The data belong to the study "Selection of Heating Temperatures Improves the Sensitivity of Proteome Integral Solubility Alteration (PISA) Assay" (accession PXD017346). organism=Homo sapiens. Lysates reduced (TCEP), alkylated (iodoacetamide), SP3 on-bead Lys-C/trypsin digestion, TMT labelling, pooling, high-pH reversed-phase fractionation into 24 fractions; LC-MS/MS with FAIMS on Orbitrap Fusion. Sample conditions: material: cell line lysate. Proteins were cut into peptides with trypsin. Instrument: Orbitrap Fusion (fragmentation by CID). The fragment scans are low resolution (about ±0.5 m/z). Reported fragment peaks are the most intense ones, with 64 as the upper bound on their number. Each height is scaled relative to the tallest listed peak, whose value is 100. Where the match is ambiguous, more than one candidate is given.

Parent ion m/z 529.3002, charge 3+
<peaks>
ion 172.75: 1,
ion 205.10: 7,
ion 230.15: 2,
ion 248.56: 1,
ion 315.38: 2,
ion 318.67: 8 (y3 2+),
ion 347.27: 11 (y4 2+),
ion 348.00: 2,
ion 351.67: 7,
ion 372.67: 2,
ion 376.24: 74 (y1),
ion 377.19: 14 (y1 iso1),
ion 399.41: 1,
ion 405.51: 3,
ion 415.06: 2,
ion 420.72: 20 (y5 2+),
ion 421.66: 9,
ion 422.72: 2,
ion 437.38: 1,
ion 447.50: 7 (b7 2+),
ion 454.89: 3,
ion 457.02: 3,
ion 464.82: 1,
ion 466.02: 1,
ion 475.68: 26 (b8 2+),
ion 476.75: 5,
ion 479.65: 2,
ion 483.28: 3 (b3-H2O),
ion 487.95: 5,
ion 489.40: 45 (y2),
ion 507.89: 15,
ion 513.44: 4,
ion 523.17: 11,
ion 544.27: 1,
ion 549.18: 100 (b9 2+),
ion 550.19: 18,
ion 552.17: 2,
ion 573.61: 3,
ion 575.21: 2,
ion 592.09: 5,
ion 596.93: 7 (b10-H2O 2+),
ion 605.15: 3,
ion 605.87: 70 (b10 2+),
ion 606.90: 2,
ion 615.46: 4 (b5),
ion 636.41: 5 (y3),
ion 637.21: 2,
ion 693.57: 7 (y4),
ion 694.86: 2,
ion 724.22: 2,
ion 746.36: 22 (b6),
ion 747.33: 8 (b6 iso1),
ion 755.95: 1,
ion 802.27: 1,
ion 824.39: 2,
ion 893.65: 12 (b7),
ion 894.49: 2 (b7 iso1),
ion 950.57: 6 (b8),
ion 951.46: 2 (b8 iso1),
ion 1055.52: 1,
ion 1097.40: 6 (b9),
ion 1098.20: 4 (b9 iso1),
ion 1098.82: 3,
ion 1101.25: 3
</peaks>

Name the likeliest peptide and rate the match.
1) (tmt)-GTLGGMFGM(ox)LK(tmt): 0.99

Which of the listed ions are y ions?
y1, y2, y3, y4 and y5.

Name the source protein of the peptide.
Signal recognition particle receptor subunit alpha (SRPRA, P08240), residues 315 to 325.

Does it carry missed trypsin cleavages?
No missed cleavages.